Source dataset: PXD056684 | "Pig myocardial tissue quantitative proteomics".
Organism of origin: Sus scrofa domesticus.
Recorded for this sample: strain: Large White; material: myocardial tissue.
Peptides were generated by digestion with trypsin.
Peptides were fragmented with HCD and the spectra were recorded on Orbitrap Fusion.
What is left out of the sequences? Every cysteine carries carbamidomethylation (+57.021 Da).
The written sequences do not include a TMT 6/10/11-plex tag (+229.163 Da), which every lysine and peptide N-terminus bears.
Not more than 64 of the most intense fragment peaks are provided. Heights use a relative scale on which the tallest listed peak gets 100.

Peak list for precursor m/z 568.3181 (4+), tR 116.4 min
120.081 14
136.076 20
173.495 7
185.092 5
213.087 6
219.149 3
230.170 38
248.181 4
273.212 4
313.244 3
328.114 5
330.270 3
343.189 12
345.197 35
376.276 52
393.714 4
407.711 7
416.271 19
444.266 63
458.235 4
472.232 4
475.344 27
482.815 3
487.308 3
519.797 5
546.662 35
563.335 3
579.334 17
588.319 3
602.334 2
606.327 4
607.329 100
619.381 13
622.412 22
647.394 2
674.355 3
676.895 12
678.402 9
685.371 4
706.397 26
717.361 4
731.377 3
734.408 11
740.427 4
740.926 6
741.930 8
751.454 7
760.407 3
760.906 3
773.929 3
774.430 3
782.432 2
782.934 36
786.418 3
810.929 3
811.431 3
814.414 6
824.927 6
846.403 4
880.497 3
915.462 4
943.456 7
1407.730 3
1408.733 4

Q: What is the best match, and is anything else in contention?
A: DVYVPDDKEEFVK (almost certain, 99%)

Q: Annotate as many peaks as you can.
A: imm. F at 120.081, imm. Y at 136.076, int PD-CO at 185.092, int PD at 213.087, intact tag at 230.170, int PDD at 328.114, b1+ at 345.197, y1+ at 376.276, a2+ at 416.271, b2+ at 444.266, y2+ at 475.344, int KE at 487.308, a3+ at 579.334, int DDK at 588.319, int DKE at 602.334, b3+ at 607.329, y6++ at 619.381, y3+ at 622.412, y7++ at 676.895, a4+ at 678.402, int PDDK at 685.371, b4+ at 706.397, int DDKE at 717.361, int DKEE at 731.377, y8++ at 734.408, y4+ at 751.454, b9++ at 760.407, b9++ iso1 at 760.906, y9-H2O++ at 773.929, y9-H2O++ iso1 at 774.430, y9++ at 782.934, int PDDKE at 814.414, b10++ at 824.927, y5+ at 880.497, int PDDKEE at 943.456

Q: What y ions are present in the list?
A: y1, y2, y3, y4, y5, y6, y7, y8 and y9.

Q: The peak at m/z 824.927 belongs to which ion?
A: m/z 824.927, ion b10++, the first 10 residues (DVYVPDDKEE), charge 2+.

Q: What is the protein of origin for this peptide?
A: Myosin-7 (MYH7, P79293), residues 36 to 48; the same sequence is also encoded elsewhere (other genes: 16).